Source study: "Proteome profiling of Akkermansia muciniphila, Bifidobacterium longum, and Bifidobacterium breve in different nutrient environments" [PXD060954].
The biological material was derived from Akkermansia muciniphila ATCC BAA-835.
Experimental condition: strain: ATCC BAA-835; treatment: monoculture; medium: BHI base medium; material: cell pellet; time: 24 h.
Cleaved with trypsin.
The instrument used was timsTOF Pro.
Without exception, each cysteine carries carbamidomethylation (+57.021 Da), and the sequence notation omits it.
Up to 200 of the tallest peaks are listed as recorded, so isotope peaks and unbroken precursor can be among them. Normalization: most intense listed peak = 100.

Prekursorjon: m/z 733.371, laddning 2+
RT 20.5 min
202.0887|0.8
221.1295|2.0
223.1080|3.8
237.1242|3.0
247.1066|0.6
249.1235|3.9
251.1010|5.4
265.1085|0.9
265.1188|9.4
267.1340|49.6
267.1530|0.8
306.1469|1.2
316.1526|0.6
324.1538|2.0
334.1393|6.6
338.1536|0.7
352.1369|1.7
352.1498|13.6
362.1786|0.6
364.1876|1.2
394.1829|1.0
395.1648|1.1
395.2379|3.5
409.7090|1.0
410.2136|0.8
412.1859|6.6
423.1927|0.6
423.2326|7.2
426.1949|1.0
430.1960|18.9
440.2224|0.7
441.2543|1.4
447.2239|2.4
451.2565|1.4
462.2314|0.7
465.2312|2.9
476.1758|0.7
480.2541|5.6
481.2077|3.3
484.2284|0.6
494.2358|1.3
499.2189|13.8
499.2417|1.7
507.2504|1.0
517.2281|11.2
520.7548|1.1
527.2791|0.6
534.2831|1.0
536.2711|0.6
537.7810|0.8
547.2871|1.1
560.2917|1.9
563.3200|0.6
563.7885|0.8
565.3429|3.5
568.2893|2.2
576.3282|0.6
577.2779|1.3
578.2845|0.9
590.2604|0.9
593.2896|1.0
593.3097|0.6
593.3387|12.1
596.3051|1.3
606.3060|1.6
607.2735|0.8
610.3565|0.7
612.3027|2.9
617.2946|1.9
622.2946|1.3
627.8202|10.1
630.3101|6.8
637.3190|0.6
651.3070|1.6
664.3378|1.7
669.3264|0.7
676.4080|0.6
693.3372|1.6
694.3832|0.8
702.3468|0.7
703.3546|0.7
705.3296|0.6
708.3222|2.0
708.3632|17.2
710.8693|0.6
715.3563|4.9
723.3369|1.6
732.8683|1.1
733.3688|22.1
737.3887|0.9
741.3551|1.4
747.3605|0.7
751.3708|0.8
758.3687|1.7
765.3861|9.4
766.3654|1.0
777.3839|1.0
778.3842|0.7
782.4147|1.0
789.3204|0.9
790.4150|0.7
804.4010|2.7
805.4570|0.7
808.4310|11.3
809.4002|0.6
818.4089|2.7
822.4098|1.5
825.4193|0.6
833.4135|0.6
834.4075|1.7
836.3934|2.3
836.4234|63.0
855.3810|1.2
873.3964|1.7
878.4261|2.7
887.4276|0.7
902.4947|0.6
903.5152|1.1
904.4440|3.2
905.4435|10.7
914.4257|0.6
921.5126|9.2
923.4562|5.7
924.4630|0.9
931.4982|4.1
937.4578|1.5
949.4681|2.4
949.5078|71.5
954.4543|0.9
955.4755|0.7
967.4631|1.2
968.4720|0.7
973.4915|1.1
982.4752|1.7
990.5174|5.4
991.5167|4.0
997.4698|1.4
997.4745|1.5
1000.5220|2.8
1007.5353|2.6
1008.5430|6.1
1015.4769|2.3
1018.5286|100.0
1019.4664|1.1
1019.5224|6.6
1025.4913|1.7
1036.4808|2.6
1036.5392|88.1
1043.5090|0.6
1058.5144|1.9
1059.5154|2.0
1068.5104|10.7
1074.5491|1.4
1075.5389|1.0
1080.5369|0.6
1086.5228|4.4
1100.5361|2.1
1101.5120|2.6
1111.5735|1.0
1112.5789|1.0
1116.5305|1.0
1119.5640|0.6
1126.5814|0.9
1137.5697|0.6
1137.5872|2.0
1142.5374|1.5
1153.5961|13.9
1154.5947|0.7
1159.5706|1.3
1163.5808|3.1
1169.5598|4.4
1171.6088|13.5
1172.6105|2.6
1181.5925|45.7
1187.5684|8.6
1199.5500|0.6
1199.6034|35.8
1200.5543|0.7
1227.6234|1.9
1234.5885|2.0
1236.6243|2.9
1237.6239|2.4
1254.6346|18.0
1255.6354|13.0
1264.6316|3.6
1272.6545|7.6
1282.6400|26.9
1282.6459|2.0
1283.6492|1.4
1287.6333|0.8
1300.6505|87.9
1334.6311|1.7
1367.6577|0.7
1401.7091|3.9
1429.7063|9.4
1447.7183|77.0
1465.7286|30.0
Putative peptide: LTAHGIN[Deamidated]GALSYTF (0.99)
PTMs: deamidation on N7 | Monoisotopic mass: 1464.7249 Da | Intensity explained: 70% | Bonds covered: 10 of 13 | Source protein: Outer membrane autotransporter barrel domain protein (Amuc_0687, B2UPY9)
Peak assignments: 267.13 (y2) | 430.20 (y3) | 517.23 (y4) | 630.31 (y5) | 758.37 (y7) | 873.40 (y8) | 1043.51 (y10) | 423.23 (b4) | 480.25 (b5) | 593.34 (b6) | 708.36 (b7) | 765.39 (b8) | 836.42 (b9) | 949.51 (b10) | 1036.54 (b11) | 1199.60 (b12) | 1300.65 (b13) | 249.12 (y2-H2O) | 412.19 (y3-H2O) | 499.22 (y4-H2O) | 612.30 (y5-H2O) | 855.38 (y8-H2O) | 1025.49 (y10-H2O) | 617.29 (y12-H2O^2) | 1334.63 (y13-H2O) | 818.41 (b9-H2O) | 409.71 (b9-H2O^2) | 931.50 (b10-H2O) | 1018.53 (b11-H2O) | 1181.59 (b12-H2O) | 1282.64 (b13-H2O) | 395.24 (a4) | 565.34 (a6) | 737.39 (a8) | 808.43 (a9) | 921.51 (a10) | 1008.54 (a11) | 1171.61 (a12) | 1272.65 (a13) | 733.37 (p^2) | 1465.73 (p) | 223.11 (SY-CO internal) | 237.12 (YT-CO internal) | 247.11 (YT-H2O internal) | 251.10 (SY internal) | 265.12 (YT internal) | 334.14 (SYT-H2O internal) | 352.15 (SYT internal) | 364.19 (LSY internal) | 465.23 (LSYT internal) | 410.21 (b9-H2O^2 isotope) | 1172.61 (a12 isotope) | 1283.65 (b13-H2O isotope)